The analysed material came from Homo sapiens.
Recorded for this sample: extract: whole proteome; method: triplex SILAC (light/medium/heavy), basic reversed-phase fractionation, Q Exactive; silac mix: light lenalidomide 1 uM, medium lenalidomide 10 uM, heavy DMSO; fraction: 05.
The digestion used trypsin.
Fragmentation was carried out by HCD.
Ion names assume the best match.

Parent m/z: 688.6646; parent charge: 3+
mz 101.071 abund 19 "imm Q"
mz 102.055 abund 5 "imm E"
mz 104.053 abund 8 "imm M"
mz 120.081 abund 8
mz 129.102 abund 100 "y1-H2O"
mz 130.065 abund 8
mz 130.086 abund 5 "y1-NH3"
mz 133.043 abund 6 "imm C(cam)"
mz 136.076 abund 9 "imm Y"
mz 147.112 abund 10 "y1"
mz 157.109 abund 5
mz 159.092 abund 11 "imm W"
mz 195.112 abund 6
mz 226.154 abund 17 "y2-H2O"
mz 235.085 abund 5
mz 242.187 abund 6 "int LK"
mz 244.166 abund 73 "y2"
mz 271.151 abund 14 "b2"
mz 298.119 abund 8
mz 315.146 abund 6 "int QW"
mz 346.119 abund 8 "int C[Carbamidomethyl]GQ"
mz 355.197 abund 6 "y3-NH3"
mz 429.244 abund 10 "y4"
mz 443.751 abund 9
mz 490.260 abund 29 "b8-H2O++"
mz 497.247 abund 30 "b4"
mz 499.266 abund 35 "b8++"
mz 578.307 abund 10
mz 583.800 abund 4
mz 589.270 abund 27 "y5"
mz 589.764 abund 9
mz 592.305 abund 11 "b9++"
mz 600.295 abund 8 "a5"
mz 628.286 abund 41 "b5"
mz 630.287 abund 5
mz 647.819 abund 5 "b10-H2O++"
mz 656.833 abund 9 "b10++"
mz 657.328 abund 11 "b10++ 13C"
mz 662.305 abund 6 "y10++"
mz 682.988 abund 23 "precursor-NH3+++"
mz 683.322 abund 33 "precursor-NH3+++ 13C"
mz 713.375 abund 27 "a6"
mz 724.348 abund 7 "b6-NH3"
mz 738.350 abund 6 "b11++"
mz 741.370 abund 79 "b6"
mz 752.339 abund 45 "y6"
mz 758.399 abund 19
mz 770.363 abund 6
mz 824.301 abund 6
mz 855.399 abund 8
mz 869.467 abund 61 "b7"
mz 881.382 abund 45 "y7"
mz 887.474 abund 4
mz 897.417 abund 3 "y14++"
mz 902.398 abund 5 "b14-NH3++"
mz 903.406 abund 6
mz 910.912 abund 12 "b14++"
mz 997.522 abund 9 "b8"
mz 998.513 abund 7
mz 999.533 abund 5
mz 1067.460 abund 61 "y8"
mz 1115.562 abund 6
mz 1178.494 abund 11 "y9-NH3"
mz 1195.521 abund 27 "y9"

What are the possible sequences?
RNPEMLKQWEYC[Carbamidomethyl]GQPK (prob. 0.99)